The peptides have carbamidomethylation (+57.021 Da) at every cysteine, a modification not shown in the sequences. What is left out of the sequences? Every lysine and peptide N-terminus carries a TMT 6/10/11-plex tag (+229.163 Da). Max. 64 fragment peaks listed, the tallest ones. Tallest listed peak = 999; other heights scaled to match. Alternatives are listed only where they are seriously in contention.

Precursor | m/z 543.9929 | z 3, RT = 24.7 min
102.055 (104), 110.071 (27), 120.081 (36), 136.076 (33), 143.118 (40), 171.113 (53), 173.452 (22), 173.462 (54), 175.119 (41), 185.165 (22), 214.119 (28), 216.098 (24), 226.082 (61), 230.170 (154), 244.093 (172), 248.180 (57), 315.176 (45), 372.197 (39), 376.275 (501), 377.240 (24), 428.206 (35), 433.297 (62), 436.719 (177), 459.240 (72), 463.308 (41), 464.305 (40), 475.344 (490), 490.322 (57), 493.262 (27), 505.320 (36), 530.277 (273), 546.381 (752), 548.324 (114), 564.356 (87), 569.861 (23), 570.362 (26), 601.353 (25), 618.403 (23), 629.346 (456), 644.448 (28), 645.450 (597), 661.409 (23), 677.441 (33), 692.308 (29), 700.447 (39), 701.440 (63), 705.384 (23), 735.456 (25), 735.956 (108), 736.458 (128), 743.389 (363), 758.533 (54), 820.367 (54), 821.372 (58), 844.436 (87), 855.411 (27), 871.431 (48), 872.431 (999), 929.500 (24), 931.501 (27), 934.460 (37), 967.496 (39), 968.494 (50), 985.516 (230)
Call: NDAVNEIVAVK 99%
Mods: only the fixed ones
Mass error: +4.0 ppm
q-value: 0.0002
Taxon: Homo sapiens
Observed mass: 1628.957 Da
Residues the ladder does not order: N1-D2
Fragment matches:
ion	m/z
immonium E	102.055
internal AV-28	143.118
internal AV	171.113
internal VN	214.119
internal NE-28	216.098
internal NE-18	226.082
cleaved tag	230.170
internal NE	244.093
y1	376.275
b2	459.240
y2	475.344
b3	530.277
y3	546.381
a4	601.353
b4	629.346
y4	645.450
b5	743.389
y5	758.533
a6	844.436
b6-17	855.411
b6	872.431
b7-18	967.496
b7-17	968.494
b7	985.516

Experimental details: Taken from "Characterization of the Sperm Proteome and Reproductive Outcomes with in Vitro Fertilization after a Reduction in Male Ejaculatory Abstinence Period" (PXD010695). Sample: Homo sapiens. Sperm proteins digested with trypsin; label-free LC-MS/MS proteomics and analysis of lysine modifications (trimethyl, butyryl, propionyl, malonyl). Sample conditions: material: sperm from semen; clinical group: normal. Digested with trypsin. Fragment spectra were generated by HCD and measured on Orbitrap Fusion.